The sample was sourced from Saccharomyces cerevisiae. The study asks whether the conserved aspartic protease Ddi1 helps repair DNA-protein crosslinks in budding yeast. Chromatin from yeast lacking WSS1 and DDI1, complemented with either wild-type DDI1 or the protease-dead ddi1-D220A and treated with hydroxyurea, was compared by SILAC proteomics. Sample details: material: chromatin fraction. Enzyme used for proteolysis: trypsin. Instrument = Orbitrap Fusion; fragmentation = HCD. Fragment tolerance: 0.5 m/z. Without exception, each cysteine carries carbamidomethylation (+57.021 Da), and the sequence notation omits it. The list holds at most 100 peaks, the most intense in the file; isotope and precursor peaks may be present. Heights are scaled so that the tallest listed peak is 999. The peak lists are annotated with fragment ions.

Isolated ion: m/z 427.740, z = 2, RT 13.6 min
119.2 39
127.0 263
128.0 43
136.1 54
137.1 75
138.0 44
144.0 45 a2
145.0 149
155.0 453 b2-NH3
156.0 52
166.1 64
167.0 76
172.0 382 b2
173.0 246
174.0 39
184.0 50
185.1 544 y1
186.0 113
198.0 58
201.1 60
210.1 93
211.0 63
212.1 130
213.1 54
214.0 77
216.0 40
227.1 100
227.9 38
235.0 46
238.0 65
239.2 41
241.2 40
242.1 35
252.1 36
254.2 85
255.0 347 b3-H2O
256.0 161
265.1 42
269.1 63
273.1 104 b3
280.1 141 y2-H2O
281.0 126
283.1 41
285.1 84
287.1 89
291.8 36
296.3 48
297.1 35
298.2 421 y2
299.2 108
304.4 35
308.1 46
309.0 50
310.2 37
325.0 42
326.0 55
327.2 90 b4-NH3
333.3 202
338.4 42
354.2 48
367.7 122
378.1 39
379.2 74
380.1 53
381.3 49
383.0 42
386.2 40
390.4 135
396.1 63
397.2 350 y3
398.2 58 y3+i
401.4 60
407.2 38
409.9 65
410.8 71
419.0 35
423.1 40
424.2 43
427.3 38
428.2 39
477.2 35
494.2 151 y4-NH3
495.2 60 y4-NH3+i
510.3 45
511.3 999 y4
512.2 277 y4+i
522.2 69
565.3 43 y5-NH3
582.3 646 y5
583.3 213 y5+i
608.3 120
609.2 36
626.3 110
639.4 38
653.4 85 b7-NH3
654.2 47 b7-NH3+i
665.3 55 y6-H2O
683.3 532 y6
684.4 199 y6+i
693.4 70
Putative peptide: GNTANVIR(+10.01), 90%; GNTANVLR(+10.01), 5%
PTMs: a heavy SILAC label on R8; Elemental formula: C28[13C]6H61N9[15N]4O12; Bonds covered: 6 of 7; Neutral mass: 853.465 Da; Order not fixed by the main ion series: G1-N2